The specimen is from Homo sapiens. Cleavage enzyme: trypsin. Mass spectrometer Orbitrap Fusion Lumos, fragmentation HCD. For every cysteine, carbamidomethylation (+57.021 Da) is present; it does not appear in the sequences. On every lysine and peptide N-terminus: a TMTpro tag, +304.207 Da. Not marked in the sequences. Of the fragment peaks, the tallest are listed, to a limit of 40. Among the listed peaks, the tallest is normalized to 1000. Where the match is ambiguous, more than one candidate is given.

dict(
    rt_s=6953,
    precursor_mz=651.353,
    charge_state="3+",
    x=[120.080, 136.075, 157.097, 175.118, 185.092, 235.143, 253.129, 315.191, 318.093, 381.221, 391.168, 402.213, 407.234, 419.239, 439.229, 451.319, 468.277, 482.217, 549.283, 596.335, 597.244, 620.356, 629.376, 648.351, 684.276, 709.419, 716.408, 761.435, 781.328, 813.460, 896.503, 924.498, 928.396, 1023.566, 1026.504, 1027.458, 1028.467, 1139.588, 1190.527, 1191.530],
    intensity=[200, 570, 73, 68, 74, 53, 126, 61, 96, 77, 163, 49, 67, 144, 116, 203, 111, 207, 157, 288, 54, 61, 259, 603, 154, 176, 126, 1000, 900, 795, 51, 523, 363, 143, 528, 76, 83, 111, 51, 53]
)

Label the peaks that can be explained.
175.118,y1+
419.239,y3+
629.376,y5+
315.191,y5++
716.408,y6+
813.460,y7+
407.234,y7++
468.277,b1+
596.335,b2+
709.419,b3+
1026.504,b6+
1139.588,b7+
402.213,y3-NH3+
1023.566,y9-H2O+
157.097,internal PS-CO
185.092,internal PS
318.093,internal SDD
120.080,imm F
136.075,imm Y

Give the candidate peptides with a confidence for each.
YQLSDDLPSPLPFR, near certain

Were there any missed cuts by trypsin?
It has none.

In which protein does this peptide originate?
AP-4 complex subunit mu-1 (AP4M1, O00189), residues 284 to 297.

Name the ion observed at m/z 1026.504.
Peak m/z 1026.504 -> b6+: the first 6 residues (YQLSDD), charge 1+.

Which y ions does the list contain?
y1, y3, y5, y6 and y7.